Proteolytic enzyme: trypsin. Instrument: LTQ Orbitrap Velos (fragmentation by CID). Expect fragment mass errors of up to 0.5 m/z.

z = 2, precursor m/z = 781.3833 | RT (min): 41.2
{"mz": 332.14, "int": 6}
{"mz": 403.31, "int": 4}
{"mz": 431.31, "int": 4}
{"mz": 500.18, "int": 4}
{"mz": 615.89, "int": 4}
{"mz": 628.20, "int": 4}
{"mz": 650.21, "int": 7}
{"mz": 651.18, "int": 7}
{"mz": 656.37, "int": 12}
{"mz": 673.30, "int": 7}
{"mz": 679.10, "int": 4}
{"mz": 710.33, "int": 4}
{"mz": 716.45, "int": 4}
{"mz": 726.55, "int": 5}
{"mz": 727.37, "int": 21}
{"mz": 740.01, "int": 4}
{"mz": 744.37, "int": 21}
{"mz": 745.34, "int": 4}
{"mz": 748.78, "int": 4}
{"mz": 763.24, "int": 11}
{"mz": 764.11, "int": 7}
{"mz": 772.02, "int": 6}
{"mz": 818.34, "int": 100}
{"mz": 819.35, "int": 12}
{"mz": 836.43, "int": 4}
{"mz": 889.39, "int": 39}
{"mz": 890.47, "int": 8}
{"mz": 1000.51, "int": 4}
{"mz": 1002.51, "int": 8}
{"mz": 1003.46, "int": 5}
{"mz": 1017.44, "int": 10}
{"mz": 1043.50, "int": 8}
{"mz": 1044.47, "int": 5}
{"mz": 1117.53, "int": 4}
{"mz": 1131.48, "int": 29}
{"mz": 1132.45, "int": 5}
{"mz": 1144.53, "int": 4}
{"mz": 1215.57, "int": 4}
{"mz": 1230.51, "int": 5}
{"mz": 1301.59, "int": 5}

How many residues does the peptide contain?
15 amino acid residues.

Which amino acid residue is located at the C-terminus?
Arginine, R.

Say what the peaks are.
650.21 is y6 | 818.34 is y8 +PA | 889.39 is y9 +A | 1017.44 is y10 +Q | 1131.48 is y11 +N | 1230.51 is y12 +V | 615.89 is y12(2+) | 1301.59 is y13 +A | 332.14 is b3 +LFA | 431.31 is b4 +V | 673.30 is b6 +NQ | 744.37 is b7 +A | 500.18 is y10-H2O(2+) | 656.37 is b6-NH3 | 727.37 is b7-NH3 | 403.31 is a4 | 745.34 is b7 iso1 | 819.35 is y8 iso1 | 890.47 is y9 iso1 | 1132.45 is y11 iso1

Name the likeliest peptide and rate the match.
{"LFAVNQAPAGSDTDR": "99%"}